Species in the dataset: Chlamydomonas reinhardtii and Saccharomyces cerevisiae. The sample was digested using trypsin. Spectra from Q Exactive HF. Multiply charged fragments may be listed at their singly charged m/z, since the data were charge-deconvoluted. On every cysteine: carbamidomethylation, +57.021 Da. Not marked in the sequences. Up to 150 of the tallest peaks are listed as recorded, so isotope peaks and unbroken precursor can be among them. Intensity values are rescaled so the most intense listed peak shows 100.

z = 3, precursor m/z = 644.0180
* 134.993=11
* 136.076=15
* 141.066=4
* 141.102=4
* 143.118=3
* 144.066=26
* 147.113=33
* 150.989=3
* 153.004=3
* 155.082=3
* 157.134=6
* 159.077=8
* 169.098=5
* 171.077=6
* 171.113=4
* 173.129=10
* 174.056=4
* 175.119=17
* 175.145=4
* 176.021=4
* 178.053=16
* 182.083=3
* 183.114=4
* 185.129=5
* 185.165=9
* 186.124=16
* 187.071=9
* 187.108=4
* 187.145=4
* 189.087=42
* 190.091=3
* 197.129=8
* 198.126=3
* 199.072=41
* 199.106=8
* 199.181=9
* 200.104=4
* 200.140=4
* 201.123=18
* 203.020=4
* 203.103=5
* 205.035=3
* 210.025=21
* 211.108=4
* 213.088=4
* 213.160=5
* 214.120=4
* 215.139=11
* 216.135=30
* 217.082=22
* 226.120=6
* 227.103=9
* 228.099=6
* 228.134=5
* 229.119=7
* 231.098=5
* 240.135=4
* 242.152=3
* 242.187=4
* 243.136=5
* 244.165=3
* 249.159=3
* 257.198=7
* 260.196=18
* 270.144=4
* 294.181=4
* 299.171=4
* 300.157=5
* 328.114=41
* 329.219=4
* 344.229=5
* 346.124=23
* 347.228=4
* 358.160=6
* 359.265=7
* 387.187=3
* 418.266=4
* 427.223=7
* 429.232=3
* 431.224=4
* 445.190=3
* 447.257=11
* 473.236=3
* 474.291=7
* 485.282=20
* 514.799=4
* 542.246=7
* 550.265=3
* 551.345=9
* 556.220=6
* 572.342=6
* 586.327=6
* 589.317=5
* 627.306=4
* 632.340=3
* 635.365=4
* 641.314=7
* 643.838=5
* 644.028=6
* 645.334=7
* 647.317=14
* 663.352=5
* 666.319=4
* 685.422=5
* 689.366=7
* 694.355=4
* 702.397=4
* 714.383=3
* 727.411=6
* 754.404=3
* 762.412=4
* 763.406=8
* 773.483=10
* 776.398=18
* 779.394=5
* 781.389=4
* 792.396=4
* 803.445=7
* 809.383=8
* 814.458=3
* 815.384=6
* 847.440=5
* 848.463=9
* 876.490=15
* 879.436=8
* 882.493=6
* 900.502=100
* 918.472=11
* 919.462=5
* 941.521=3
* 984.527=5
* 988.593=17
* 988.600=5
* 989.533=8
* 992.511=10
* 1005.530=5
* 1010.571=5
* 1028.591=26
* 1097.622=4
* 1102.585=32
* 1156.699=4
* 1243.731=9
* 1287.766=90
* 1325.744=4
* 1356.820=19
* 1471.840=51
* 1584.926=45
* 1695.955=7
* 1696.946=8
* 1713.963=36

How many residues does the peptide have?
17 residues in total.

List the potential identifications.
DTEIDLSKKPTLDDVLK [0.99]

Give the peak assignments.
900.502: y8 | 1471.840: y13 | 1584.926: y14 | 189.087: a2 | 328.114: b3-H2O | 199.072: b2-H2O | 1713.963: y15 | 147.113: y1 | 216.135: int. SK | 1028.591: y9 | 346.124: b3 | 217.082: b2 | 1356.820: y12 | 201.123: int. LS | 260.196: y2 | 215.139: int. TL | 173.129: int. LS-CO | 185.165: int. VL-CO | 1243.731: y11 | 1696.946: y15-NH3 | 199.106: int. PT | 197.129: int. TL-H2O | 359.265: y3 | 1695.955: y15-H2O | 803.445: y7 | 474.291: y4 | 641.314: int. PTLDDV | 257.198: int. KK | 229.119: int. ID | 542.246: int. PTLDD | 882.493: y8-H2O | 358.160: int. EID | 727.411: y13-H2O^2 | 556.220: b5-H2O | 589.317: y5 | 213.160: int. VL | 231.098: int. TE | 243.136: int. EI | 344.229: int. SKK | 203.103: int. TE-CO | 171.113: int. PT-CO | 183.114: int. LS-H2O | 329.219: int. LSK | 242.187: y2-H2O | 187.145: int. TL-CO | 514.799: y9^2 | 213.088: int. TE-H2O | 702.397: y6 | 1156.699: y10 | 198.126: int. SK-H2O | 429.232: int. IDLS | 190.091: a2 isotope | 445.190: int. TLDD

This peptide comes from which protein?
Very-long-chain enoyl-CoA reductase (TSC13, Q99190, Saccharomyces cerevisiae), residues 14 to 30.

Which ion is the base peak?
The m/z 900.502 peak is y8, meaning the last 8 residues (PTLDDVLK), charge 1+.

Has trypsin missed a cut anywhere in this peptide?
1 found, after K8.